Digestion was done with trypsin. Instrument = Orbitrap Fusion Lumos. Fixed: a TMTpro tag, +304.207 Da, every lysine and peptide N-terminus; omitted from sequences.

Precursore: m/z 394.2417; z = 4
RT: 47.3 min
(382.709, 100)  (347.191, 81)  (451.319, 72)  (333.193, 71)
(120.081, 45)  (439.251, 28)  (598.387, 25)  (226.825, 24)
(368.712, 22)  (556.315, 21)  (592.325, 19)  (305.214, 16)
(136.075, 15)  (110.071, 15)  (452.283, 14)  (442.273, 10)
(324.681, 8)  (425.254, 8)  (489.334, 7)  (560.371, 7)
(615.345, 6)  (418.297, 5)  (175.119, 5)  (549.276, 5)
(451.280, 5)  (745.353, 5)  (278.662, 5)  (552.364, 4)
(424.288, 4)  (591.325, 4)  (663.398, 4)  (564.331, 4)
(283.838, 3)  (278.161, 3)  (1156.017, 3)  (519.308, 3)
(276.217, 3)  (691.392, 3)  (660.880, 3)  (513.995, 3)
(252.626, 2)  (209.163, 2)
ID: HNHALVFK
Confidence: very high, 99%
Modifications: only the fixed ones | Calculated monoisotopic mass: 1572.9386 Da | Precursor mass error: -0.6 ppm | Share of listed intensity explained: 60% | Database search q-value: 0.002 | Neutral mass: 1572.938 Da | Order not fixed by the main ion series: none
Interpreted peaks: b4²⁺ (382.709) | b3²⁺ (347.191) | y1 (451.319) | Imm-F (120.081) | b5²⁺ (439.251) | y2 (598.387) | b2 (556.315) | intact tag (305.214) | Imm-H (110.071) | b1 (442.273) | b2²⁺ (278.662)